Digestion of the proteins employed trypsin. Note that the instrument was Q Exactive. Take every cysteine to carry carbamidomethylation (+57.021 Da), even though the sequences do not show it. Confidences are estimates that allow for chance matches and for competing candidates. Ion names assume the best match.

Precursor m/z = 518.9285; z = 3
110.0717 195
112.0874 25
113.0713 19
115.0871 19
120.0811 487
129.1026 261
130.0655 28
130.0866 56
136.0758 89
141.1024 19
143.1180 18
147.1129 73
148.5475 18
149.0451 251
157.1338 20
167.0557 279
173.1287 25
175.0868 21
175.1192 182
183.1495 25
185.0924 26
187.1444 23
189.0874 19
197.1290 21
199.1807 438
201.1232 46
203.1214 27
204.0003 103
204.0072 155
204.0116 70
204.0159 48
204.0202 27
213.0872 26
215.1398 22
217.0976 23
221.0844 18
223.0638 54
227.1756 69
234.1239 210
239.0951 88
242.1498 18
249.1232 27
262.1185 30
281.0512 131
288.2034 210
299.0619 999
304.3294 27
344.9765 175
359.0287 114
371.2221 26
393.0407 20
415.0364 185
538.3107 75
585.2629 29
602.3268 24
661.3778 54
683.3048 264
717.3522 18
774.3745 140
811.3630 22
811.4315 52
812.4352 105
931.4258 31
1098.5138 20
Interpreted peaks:
mz,ion
110.0717,imm. H
112.0874,imm. R-NH3
175.1192,y1+
199.1807,a2+
227.1756,b2+
683.3048,y5+
811.3630,y6+
1098.5138,y9+
Top hit: LIETSSLQPHCNR, 90%
Mods: only the fixed ones | Calculated monoisotopic mass: 1553.7620 Da | Precursor mass error: +1.1 ppm | Share of listed intensity explained: 19% | Bonds covered: 5 of 12 | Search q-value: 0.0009 | Observed mass: 1553.764 Da | Order taken from the database: E3-T4, S5-L7, P9-N12